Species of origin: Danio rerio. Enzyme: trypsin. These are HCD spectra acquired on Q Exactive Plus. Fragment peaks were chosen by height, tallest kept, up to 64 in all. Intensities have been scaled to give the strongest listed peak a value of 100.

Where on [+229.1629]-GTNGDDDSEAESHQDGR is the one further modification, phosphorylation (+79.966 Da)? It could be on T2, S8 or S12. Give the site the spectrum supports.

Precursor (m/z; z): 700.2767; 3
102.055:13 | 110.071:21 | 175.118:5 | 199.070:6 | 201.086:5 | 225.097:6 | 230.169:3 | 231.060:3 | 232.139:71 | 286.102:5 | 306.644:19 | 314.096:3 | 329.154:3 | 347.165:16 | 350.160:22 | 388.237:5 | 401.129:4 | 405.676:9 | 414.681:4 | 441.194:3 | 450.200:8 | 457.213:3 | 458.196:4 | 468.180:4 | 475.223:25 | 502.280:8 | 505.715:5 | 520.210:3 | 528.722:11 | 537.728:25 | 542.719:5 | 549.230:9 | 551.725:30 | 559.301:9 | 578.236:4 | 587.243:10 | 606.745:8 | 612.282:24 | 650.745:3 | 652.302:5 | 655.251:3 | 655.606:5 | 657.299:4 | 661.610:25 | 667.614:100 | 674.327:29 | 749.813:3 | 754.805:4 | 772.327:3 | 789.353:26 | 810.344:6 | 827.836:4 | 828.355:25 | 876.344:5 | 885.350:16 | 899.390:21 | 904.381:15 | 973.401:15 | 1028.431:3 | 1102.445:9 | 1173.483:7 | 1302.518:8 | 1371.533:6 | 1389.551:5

[+229.1629]-GTNGDDDS[+79.9663]EAESHQDGR, modified at S8. S8 fits y6++ at 350.160, y7+ at 828.355 and y8+ at 899.390; the alternative, S12, fails to. S8 accounts for b5+ at 674.327, b6+ at 789.353 and b7+ at 904.381, which T2 cannot do.

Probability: 99%
Peaks accounted for:
- prec-H3PO4+++, 667.614
- y2+, 232.139
- b5+, 674.327
- b6+, 789.353
- y4+, 475.223
- y7+, 828.355
- y5+, 612.282
- y6++, 350.160
- y8+, 899.390
- imm H, 110.071
- y5++, 306.644
- y3+, 347.165
- b15-H3PO4++, 885.350
- b8-H3PO4+, 973.401
- b7+, 904.381
- imm E, 102.055
- b9-H3PO4+, 1102.445
- b4+, 559.301
- y10-H3PO4++, 549.230
- y7-H2O++, 405.676
- b11-H3PO4+, 1302.518
- y8++, 450.200
- b3+, 502.280
- y11-H3PO4++, 606.745
- b10-H3PO4+, 1173.483
- internal SH, 225.097
- y7-H2O+, 810.344
- y9-H2O++, 505.715
- y1+, 175.118
- b12-H3PO4+, 1389.551
- internal EA, 201.086
- b2+, 388.237
- y4-NH3+, 458.196
- b14-H3PO4++, 827.836
- y7++, 414.681
- internal SHQD, 468.180
- b5-NH3+, 657.299
- intact tag, 230.169
- y8-H2O++, 441.194
- internal DD, 231.060
- y3-H2O+, 329.154
- b6-NH3+, 772.327
- y4-H2O+, 457.213
- y9+, 1028.431